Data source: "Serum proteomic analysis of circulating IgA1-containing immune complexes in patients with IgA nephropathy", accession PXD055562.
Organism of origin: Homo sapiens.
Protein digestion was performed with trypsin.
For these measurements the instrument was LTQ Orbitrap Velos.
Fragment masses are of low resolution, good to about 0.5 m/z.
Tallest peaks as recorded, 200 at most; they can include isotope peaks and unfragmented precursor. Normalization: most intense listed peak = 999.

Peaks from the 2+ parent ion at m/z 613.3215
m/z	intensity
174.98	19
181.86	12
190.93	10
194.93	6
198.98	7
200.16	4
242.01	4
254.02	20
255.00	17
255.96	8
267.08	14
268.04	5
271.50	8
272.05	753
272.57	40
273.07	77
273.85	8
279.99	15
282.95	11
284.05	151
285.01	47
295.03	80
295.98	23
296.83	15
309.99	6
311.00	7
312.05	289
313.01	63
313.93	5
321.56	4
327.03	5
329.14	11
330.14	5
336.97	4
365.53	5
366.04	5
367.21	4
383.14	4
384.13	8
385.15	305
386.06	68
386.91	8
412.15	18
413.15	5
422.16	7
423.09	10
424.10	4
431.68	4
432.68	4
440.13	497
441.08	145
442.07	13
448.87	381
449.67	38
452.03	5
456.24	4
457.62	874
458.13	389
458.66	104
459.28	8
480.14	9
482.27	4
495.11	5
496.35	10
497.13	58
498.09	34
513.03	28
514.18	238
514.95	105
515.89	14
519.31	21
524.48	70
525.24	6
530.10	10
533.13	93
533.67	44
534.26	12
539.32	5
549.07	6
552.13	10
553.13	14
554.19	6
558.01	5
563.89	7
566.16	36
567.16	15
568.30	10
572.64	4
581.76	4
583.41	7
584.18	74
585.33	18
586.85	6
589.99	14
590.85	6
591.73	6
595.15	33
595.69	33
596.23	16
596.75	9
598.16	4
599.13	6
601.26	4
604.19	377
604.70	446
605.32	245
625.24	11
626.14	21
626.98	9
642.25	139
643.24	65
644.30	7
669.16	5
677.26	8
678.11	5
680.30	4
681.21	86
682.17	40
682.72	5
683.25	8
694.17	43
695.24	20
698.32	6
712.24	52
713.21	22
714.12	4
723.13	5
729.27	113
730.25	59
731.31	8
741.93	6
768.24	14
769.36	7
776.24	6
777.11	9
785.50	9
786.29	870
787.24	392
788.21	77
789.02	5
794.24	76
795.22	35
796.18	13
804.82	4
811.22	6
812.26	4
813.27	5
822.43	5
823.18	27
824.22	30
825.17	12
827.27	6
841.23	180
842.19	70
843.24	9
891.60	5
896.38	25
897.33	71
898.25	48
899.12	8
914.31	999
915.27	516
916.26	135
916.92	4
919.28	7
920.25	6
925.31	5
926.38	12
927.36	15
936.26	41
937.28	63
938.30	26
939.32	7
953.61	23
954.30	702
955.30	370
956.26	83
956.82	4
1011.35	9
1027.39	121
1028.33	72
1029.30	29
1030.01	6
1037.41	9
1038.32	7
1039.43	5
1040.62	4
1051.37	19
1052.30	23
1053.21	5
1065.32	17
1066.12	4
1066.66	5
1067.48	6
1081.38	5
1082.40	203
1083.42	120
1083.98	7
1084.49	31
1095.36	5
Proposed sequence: RPGM(ox)GWPRPR 0.45; else RP(ox)GMGWPRPR 0.40; else something else 0.15
The fragments leave the site open.
Measured neutral mass: 1224.628 Da
Ion assignments for the first candidate: 272.05 = y2+ | 385.15 = y6++ | 440.13 = b4-H2O+ | 458.13 = b4+ | 497.13 = b5-H2O+ | 604.19 = parent-H2O++ | 694.17 = y5-NH3+ | 695.24 = y5-NH3+ M+1 | 897.33 = y7-H2O+ | 936.26 = b8-H2O+ | 937.28 = b8-NH3+ | 938.30 = b8-NH3+ M+1 | 954.30 = b8+ | 955.30 = b8+ M+1 | 1052.30 = y9-NH3+ | 1053.21 = y9-NH3+ M+1